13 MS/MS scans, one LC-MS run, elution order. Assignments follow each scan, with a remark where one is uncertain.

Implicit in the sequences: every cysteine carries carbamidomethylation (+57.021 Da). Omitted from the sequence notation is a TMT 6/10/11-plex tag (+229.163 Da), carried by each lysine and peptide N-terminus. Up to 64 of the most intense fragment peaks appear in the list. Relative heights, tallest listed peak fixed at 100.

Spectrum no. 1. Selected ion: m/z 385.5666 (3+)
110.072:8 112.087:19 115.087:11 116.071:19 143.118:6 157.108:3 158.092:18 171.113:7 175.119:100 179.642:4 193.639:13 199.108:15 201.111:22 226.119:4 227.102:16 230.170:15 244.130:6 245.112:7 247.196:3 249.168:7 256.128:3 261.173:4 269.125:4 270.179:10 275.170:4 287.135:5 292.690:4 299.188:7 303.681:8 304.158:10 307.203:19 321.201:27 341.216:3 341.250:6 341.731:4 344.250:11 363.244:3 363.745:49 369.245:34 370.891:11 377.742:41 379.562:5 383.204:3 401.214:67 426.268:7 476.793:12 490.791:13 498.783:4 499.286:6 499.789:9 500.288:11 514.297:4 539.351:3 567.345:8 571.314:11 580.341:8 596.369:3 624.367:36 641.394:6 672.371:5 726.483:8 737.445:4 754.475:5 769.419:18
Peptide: RPTGIPER (prob. 0.99)
Molecular formula: C47[13C]4H88N15[15N]O14; Calculated mass: 1153.6770 Da; Error: +0.8 ppm; Order taken from the database: none
Fragment assignments: 175.119 -> y1, 401.214 -> y3, 377.742 -> b5(2+), 624.367 -> b4-NH3, 321.201 -> b4(2+), 201.111 -> y3(2+), 112.087 -> Imm-R-NH3, 158.092 -> y1-NH3, 769.419 -> y7, 227.102 -> internal-PE, 199.108 -> internal-PT, 230.170 -> whole tag, 490.791 -> b7(2+), 193.639 -> b1(2+), 571.314 -> y5, 304.158 -> y2, 726.483 -> a5, 567.345 -> b3-NH3, 426.268 -> b6(2+), 171.113 -> internal-GI, 641.394 -> b4, 143.118 -> internal-GI-CO, 754.475 -> b5, 287.135 -> y2-NH3, 672.371 -> y6, 379.562 -> parent-H2O(3+), 737.445 -> b5-NH3, 514.297 -> y4, 292.690 -> b3(2+), 157.108 -> y1-H2O, 383.204 -> y3-H2O, 256.128 -> internal-PTG

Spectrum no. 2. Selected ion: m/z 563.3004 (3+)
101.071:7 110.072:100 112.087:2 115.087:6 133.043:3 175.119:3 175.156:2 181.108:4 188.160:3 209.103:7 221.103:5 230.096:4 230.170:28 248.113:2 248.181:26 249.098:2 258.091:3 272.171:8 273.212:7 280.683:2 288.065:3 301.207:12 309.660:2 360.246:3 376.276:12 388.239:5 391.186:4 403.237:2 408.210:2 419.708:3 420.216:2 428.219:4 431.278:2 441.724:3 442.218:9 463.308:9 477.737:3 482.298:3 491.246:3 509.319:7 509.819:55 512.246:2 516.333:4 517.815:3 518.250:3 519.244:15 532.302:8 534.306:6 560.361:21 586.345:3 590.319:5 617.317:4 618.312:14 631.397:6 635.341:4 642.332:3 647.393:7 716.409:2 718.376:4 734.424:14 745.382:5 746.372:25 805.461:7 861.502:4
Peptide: CQ(deam)VQHASSPSK (prob. 0.99)
Molecular formula: C65[13C]8H120N18[15N]2O23S; Calculated mass: 1686.8765 Da; Error: +1.7 ppm; Order taken from the database: C1-Q2
Fragment assignments: 110.072 -> Imm-H, 230.170 -> whole tag, 746.372 -> b4, 560.361 -> y3, 519.244 -> b2, 618.312 -> b3, 734.424 -> y5, 376.276 -> y1, 463.308 -> y2, 442.218 -> b5(2+), 272.171 -> y3-NH3(2+), 805.461 -> y6, 647.393 -> y4, 101.071 -> Imm-Q, 209.103 -> internal-HA, 590.319 -> a3, 181.108 -> internal-HA-CO, 718.376 -> a4, 133.043 -> Imm-C(cam), 477.737 -> b6(2+), 491.246 -> a2, 512.246 -> b7-H2O(2+), 716.409 -> y5-H2O, 280.683 -> y3(2+), 403.237 -> y6(2+)

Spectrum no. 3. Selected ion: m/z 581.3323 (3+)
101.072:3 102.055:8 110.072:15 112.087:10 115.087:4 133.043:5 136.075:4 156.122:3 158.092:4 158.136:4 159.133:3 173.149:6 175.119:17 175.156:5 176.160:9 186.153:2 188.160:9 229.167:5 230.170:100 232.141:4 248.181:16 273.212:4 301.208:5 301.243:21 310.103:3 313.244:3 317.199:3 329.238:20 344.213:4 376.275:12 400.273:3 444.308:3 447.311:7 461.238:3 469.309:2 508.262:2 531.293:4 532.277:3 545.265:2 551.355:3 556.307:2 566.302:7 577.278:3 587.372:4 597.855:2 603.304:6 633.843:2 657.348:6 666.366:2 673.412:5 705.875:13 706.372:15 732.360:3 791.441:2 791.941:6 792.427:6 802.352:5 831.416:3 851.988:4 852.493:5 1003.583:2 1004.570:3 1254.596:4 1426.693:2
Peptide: VPPGKPCPGSER with an M+3 precursor (prob. 0.70); none of these (prob. 0.30)
Fragment assignments: 230.170 -> whole tag, 301.243 -> a1, 329.238 -> b1, 175.119 -> y1, 706.372 -> y11(2+) 13C, 705.875 -> y11(2+), 112.087 -> Imm-R-NH3, 102.055 -> Imm-E, 657.348 -> y10(2+), 802.352 -> y7, 133.043 -> Imm-C(cam), 158.092 -> y1-NH3, 545.265 -> y5, 597.855 -> b7(2+), 469.309 -> b5(2+)

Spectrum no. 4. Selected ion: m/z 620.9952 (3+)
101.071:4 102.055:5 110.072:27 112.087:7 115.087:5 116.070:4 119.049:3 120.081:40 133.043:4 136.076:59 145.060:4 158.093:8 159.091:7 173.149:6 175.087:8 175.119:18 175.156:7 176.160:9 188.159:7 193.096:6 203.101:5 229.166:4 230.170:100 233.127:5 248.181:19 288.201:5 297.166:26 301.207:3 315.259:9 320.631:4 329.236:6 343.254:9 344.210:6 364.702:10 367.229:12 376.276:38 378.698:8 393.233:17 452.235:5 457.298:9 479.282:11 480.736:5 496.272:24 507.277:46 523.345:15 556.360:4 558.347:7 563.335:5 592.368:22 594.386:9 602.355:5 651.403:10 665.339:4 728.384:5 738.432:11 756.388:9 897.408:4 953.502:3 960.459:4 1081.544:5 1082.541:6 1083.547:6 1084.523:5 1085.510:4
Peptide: HEPYFGYSGAFK (prob. 0.99)
Molecular formula: C84[13C]8H127N17[15N]2O22; Calculated mass: 1859.9612 Da; Error: +1.4 ppm; Order taken from the database: G6-Y7
Fragment assignments: 230.170 -> whole tag, 136.076 -> Imm-Y, 120.081 -> Imm-F, 376.276 -> y1, 110.072 -> Imm-H, 297.166 -> b3(2+), 496.272 -> b2, 523.345 -> y2, 367.229 -> b1, 738.432 -> y5, 651.403 -> y4, 756.388 -> b4, 594.386 -> y3, 378.698 -> b4(2+), 452.235 -> b5(2+), 102.055 -> Imm-E

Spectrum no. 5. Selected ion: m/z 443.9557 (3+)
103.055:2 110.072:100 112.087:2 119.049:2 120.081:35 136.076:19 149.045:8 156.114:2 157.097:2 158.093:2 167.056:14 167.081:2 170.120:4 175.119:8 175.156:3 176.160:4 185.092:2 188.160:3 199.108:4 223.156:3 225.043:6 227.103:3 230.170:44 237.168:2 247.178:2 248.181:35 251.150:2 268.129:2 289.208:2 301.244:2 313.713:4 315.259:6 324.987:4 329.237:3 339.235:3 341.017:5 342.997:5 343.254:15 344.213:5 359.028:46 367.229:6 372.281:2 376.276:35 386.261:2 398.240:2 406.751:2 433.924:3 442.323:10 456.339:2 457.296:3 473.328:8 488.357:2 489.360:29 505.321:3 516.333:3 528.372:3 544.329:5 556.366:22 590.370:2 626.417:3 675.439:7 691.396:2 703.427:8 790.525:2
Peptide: LVNFHLK with an M+1 precursor (prob. 0.98)
Molecular formula: C58[13C]8H107N13[15N]2O13; Calculated mass: 1327.8382 Da; Order taken from the database: none
Fragment assignments: 110.072 -> Imm-H, 230.170 -> whole tag, 120.081 -> Imm-F, 376.276 -> y1, 489.360 -> y2, 556.366 -> b3, 343.254 -> b1, 442.323 -> b2, 703.427 -> b4, 675.439 -> a4, 315.259 -> a1, 313.713 -> y3(2+), 626.417 -> y3, 528.372 -> a3, 223.156 -> internal-HL-CO, 251.150 -> internal-HL

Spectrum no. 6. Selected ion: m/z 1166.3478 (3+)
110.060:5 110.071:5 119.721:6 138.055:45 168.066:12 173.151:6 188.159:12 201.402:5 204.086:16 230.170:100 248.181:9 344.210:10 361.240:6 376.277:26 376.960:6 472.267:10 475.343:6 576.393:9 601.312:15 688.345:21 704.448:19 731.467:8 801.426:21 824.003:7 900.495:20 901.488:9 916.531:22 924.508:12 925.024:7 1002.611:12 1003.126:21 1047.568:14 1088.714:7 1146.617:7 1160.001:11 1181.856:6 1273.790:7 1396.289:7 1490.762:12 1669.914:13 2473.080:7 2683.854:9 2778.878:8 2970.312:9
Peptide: NQESLVFVQTDKPIYKPDQTVK with an M+3 precursor (prob. 0.99)
Molecular formula: C148[13C]16H265N33[15N]4O45; Calculated mass: 3493.0003 Da; Source protein: Alpha-2-macroglobulin (A2M, A0A8C0PDB0); Location: 124-145; Order taken from the database: Q9-D11, P13-Y15, P17-D18
Fragment assignments: 230.170 -> whole tag, 376.277 -> y1, 916.531 -> y6, 688.345 -> b4, 801.426 -> b5, 900.495 -> b6, 704.448 -> y4, 601.312 -> b3, 1047.568 -> b7, 924.508 -> b12(2+), 1002.611 -> y11(2+), 1490.762 -> b11, 344.210 -> b1, 472.267 -> b2, 576.393 -> y3, 731.467 -> internal-KPIY, 1146.617 -> b8, 824.003 -> y10(2+), 1273.790 -> y7, 475.343 -> y2

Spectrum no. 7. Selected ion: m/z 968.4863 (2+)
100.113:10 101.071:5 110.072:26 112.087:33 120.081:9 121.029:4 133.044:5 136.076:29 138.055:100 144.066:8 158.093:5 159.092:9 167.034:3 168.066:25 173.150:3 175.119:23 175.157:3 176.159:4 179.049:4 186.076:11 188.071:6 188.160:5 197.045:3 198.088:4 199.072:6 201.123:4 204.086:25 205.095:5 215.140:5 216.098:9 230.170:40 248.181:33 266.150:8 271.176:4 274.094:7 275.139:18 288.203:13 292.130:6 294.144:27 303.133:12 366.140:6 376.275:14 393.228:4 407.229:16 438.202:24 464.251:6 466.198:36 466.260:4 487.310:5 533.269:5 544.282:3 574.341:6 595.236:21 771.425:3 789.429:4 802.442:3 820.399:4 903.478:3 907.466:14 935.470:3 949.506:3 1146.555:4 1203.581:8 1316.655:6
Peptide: GSLSSQNQDGILSQSW (prob. 0.90)
Molecular formula: C79[13C]4H131N22[15N]O30; Calculated mass: 1934.9537 Da; Error: +2.3 ppm; Source protein: Complement C3 (C3, A0A8C0NYP3); Location: 227-242; Order taken from the database: G1-L3, S5-Q6, Q8-D9, L12-Q14
Fragment assignments: 230.170 -> whole tag, 159.092 -> Imm-W, 1203.581 -> b10, 292.130 -> y2, 574.341 -> b4, 1316.655 -> b11, 487.310 -> b3, 205.095 -> y1, 101.071 -> Imm-Q, 789.429 -> b6, 1146.555 -> b9, 771.425 -> b6-H2O, 903.478 -> b7

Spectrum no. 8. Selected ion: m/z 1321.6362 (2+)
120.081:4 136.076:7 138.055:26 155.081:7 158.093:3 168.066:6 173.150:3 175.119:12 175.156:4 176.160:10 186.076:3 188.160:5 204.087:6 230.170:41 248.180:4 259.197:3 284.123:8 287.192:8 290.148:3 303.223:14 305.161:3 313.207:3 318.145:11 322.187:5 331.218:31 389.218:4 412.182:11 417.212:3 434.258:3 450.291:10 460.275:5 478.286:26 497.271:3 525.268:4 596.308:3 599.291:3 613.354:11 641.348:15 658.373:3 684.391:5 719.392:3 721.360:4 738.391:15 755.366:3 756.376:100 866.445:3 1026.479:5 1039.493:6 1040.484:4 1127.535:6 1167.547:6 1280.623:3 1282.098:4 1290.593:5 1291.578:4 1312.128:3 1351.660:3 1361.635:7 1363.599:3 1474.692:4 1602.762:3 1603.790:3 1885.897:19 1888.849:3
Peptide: TFYDPGEQIAYTCQPGYVFR with an M+1 precursor (prob. 0.99)
Molecular formula: C119[13C]4H174N27[15N]O35S; Calculated mass: 2640.2522 Da; Source protein: Beta-2-glycoprotein 1 (APOH, P33703); Location: 39-58; Order taken from the database: P5-E7, P15-V18
Fragment assignments: 756.376 -> b4, 230.170 -> whole tag, 331.218 -> b1, 478.286 -> b2, 1885.897 -> y16, 738.391 -> y6, 641.348 -> b3, 303.223 -> a1, 175.119 -> y1, 412.182 -> internal-PGEQ, 318.145 -> internal-PGY, 613.354 -> a3, 450.291 -> a2, 284.123 -> internal-PGE, 1361.635 -> y11, 136.076 -> Imm-Y, 155.081 -> internal-PG, 1167.547 -> b8, 1127.535 -> y9, 1039.493 -> b7, 1026.479 -> y8, 1290.593 -> y10, 322.187 -> y2, 460.275 -> b2-H2O, 525.268 -> internal-PGEQI, 120.081 -> Imm-F, 721.360 -> y6-NH3, 1280.623 -> b9, 305.161 -> y2-NH3, 417.212 -> internal-PGYV, 866.445 -> y7, 1602.762 -> y13, 1312.128 -> parent-H2O(2+), 1351.660 -> b10, 596.308 -> internal-PGEQIA, 158.093 -> y1-NH3

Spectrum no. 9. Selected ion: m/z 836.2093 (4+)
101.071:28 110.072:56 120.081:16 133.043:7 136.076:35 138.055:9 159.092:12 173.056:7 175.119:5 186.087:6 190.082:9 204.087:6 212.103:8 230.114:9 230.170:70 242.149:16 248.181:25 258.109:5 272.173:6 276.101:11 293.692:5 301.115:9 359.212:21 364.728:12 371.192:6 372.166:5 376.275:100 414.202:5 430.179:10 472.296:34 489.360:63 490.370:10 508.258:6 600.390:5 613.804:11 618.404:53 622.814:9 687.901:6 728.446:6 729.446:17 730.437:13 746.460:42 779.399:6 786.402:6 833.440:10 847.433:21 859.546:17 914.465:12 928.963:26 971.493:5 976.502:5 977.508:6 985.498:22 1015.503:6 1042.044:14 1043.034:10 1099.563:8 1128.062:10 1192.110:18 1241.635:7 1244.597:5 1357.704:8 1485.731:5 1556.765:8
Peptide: ELPCGQTQTIQAHYILN(deam)GQVLQELK with an M+1 precursor (prob. 0.90)
Molecular formula: C142[13C]8H244N36[15N]2O45S; Calculated mass: 3339.7903 Da; Source protein: Alpha-2-macroglobulin (A2M, A0A8C0PDB0); Location: 467-491; Order taken from the database: P3-G5, Q8-T9
Fragment assignments: 376.275 -> y1, 230.170 -> whole tag, 489.360 -> y2, 110.072 -> Imm-H, 618.404 -> y3, 746.460 -> y4, 136.076 -> Imm-Y, 472.296 -> b2, 101.071 -> Imm-Q, 928.963 -> b14(2+), 985.498 -> b15(2+), 847.433 -> b13(2+), 359.212 -> b1, 1192.110 -> b19(2+), 859.546 -> y5, 729.446 -> y4-NH3, 242.149 -> internal-IQ, 1042.044 -> b16(2+), 364.728 -> y4-H2O(2+), 914.465 -> b6, 1128.062 -> b18(2+), 230.114 -> internal-QT, 301.115 -> internal-N(deam)GQ, 1357.704 -> b10, 1099.563 -> b17(2+), 1556.765 -> b12, 212.103 -> internal-QT-H2O, 1241.635 -> b20(2+), 173.056 -> internal-N(deam)G, 133.043 -> Imm-C(cam), 1015.503 -> b7, 728.446 -> y4-H2O, 186.087 -> internal-GQ, 786.402 -> b5, 371.192 -> internal-LQE, 258.109 -> internal-QE, 600.390 -> y3-H2O, 372.166 -> internal-AHY, 1485.731 -> b11, 1244.597 -> b9, 976.502 -> b15-H2O(2+)

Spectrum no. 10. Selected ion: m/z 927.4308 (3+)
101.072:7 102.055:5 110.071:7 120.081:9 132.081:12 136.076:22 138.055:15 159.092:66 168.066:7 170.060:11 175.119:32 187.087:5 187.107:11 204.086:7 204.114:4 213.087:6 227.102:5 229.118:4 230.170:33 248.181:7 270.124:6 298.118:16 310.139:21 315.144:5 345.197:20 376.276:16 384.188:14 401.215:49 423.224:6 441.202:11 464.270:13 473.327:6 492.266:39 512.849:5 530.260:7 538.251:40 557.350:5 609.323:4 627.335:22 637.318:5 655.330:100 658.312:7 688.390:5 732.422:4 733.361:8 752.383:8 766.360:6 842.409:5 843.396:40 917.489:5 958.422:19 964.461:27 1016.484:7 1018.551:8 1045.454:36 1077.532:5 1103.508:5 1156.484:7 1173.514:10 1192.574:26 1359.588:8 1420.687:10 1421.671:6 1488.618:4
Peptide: DFYPPDIDVEWQSN(deam)GQQEPER with an M+1 precursor (prob. 0.90)
Molecular formula: C120[13C]4H176N29[15N]O43; Calculated mass: 2778.2612 Da; Order taken from the database: P5-D6, I7-D8, V9-E10, G15-Q16, P19-E20
Fragment assignments: 655.330 -> b3, 159.092 -> Imm-W, 401.215 -> y3, 538.251 -> internal-PPDID, 843.396 -> y7, 492.266 -> b2, 1045.454 -> y9, 230.170 -> whole tag, 175.119 -> y1, 964.461 -> b6, 1192.574 -> b8, 627.335 -> a3, 136.076 -> Imm-Y, 310.139 -> internal-PPD, 345.197 -> b1, 958.422 -> y8, 384.188 -> y3-NH3, 464.270 -> a2, 1420.687 -> b10, 1173.514 -> y10, 120.081 -> Imm-F, 752.383 -> b4, 1359.588 -> y11, 1156.484 -> y10-NH3, 658.312 -> y5, 530.260 -> y4, 101.072 -> Imm-Q, 213.087 -> internal-PD, 423.224 -> internal-PPDI, 637.318 -> b3-H2O, 315.144 -> internal-WQ, 102.055 -> Imm-E, 227.102 -> internal-EP, 229.118 -> internal-DI

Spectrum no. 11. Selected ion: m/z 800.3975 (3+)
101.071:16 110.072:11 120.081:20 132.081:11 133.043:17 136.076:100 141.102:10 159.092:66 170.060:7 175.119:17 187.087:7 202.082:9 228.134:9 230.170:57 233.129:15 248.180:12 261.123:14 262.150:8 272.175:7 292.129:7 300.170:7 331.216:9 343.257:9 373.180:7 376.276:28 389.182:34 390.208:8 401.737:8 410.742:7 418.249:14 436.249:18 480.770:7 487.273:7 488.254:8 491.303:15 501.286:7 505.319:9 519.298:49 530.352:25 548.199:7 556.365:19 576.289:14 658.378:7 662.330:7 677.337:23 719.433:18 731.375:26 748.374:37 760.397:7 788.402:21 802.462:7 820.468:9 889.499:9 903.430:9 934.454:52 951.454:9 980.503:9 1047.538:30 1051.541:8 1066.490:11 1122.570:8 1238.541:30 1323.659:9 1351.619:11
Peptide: TSTPN(deam)GYDNGIIWATWQSR with an M+2 precursor (prob. 0.90)
Molecular formula: C104[13C]4H158N27[15N]O34; Calculated mass: 2396.1600 Da; Source protein: Fibrinogen gamma chain (FGG, A0A8P0TNR1); Location: 383-401; Order taken from the database: P4-N5, N9-I11
Fragment assignments: 136.076 -> Imm-Y, 159.092 -> Imm-W, 230.170 -> whole tag, 934.454 -> y7, 519.298 -> b3, 748.374 -> y6, 1047.538 -> y8, 731.375 -> b5, 677.337 -> y5, 788.402 -> b6, 175.119 -> y1, 101.071 -> Imm-Q, 491.303 -> a3, 576.289 -> y4, 418.249 -> b2, 1066.490 -> b8, 951.454 -> b7, 331.216 -> b1, 390.208 -> y3, 262.150 -> y2, 501.286 -> b3-H2O, 300.170 -> internal-IW, 373.180 -> y3-NH3, 272.175 -> internal-IW-CO, 548.199 -> internal-PN(deam)GYD

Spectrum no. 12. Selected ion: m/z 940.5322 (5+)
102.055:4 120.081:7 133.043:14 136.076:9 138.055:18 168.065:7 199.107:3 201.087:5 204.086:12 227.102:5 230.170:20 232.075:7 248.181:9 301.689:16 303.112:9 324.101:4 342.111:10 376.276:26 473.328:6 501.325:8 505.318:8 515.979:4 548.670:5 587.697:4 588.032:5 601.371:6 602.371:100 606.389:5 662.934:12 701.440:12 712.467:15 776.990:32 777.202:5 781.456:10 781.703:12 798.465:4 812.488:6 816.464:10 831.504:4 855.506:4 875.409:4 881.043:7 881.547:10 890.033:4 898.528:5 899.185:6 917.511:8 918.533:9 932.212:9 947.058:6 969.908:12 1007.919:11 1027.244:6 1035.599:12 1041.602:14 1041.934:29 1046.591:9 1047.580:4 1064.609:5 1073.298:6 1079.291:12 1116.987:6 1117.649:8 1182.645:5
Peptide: DTVVKPLLVEPEGIEKEETLNTLLCAAETDVPEK with an M+2 precursor (prob. 0.95)
Molecular formula: C197[13C]16H355N43[15N]4O67S; Calculated mass: 4695.5955 Da; Source protein: Pregnancy zone protein-like (LOC611458, A0A8I3PX48); Location: 900-933; Order taken from the database: D1-K5, P6-L7, P11-E12, I14-K16, C25-E28
Fragment assignments: 602.371 -> y3, 776.990 -> b10(2+), 1041.934 -> b22(3+) 13C, 376.276 -> y1, 230.170 -> whole tag, 301.689 -> y3(2+), 712.467 -> b9(2+), 1041.602 -> b22(3+), 133.043 -> Imm-C(cam), 662.934 -> b8(2+), 969.908 -> b20(3+), 701.440 -> y4, 1079.291 -> b23(3+), 1007.919 -> b21(3+), 881.547 -> b12-H2O(2+) 13C, 816.464 -> y5, 918.533 -> b13(2+), 932.212 -> b19(3+), 303.112 -> internal-CAA, 917.511 -> y6, 501.325 -> b5(2+), 505.318 -> y2, 881.043 -> b12-H2O(2+), 232.075 -> internal-CA, 812.488 -> b16(3+), 1116.987 -> b24(3+), 898.528 -> b18(3+), 201.087 -> internal-AE, 227.102 -> internal-EP, 606.389 -> b7(2+), 798.465 -> y5-H2O, 890.033 -> b12(2+), 855.506 -> b17(3+), 102.055 -> Imm-E, 199.107 -> internal-EP-CO

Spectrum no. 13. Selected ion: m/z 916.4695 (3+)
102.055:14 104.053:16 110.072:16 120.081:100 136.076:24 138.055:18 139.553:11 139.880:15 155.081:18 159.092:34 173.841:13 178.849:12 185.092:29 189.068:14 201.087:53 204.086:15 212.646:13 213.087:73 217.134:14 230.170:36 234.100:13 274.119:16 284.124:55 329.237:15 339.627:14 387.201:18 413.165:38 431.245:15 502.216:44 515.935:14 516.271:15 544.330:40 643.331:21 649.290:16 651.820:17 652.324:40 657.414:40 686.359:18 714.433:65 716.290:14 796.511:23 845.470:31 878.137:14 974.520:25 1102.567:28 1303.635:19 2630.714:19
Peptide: NSLLGMEGANSIFSGFLLFP(ox)DAEA with an M+2 precursor (prob. 0.90)
Molecular formula: C121[13C]4H190N27[15N]O39S; Calculated mass: 2744.3570 Da; Order taken from the database: N1-S2, G8-A9, N10-S11, I12-A24
Fragment assignments: 120.081 -> Imm-F, 714.433 -> b5, 201.087 -> y2-H2O, 657.414 -> b4, 544.330 -> b3, 230.170 -> whole tag, 845.470 -> b6, 1102.567 -> b9, 974.520 -> b7, 1303.635 -> b11, 104.053 -> Imm-M, 431.245 -> b2, 102.055 -> Imm-E

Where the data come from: The sample was sourced from Canis lupus familiaris. Sample conditions: material: blood plasma. The digesting enzyme was trypsin. The experiment used Q Exactive Plus as its mass spectrometer.